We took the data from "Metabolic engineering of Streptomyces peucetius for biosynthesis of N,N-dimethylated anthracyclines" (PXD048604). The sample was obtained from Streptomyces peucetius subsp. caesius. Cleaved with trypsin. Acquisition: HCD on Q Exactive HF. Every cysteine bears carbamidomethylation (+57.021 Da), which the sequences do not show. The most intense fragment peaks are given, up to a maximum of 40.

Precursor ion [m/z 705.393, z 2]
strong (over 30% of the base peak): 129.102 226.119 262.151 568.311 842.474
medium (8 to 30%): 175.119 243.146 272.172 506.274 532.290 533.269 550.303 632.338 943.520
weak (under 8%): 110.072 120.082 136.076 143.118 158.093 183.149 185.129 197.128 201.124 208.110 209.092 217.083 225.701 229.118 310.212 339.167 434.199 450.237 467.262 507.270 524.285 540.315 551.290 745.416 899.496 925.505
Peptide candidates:
- [Gln->pyro-Glu]-QINKTPIVVGDSR | 99%
Modifications: cyclisation to pyroglutamate on the N-terminus; Molecular formula: C61H104N18O20; Calculated monoisotopic mass: 1408.7674 Da; Measured neutral mass: 1408.771 Da; Residues the ladder does not order: Q1-N3, G10-D11
Labelled peaks:
158.093 y1-NH3
175.119 y1
197.128 a2
243.146 internal NK
262.151 y2
310.212 internal PIV
339.167 b3
434.199 y4
450.237 b4-NH3
467.262 b4
533.269 y5
540.315 a5
550.303 b5-H2O
568.311 b5
632.338 y6
745.416 y7
842.474 y8
925.505 y9-H2O
943.520 y9